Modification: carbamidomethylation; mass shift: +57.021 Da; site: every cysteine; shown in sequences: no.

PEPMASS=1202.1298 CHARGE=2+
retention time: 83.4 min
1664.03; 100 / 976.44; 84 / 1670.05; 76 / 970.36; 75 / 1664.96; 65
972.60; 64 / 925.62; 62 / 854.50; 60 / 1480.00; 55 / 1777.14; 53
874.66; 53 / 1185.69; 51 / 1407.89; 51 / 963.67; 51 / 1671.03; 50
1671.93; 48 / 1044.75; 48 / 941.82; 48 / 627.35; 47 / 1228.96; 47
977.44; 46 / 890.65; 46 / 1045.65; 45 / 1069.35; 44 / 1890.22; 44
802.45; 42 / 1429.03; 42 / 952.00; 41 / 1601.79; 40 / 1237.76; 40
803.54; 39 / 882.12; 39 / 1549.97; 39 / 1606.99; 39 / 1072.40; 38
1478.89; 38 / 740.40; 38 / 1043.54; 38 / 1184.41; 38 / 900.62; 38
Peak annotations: y8 = 874.66, y11 = 1237.76, y14 = 1478.89, y15 = 1549.97, y16 = 1606.99, y17 = 1664.03, y18 = 1777.14, y19 = 1890.22, b6 = 627.35, b9 = 854.50, b10 = 925.62, b7 or y14^2 = 740.40, y17+i = 1664.96
Potential peptides:
1. SMTGHLLGGAGALESFATVMALLR (prob. 90%)
PTMs: none; Formula: C105H175N29O31S2; Precursor mass error: +0.0 ppm; Backbone bonds with an ion: 8 of 23; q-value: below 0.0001

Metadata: Sample origin: Cutibacterium granulosum DSM 20700. The digest was prepared with trypsin. Setup: Orbitrap Fusion Lumos, CID. MS2 resolution: low (0.5 m/z tolerance).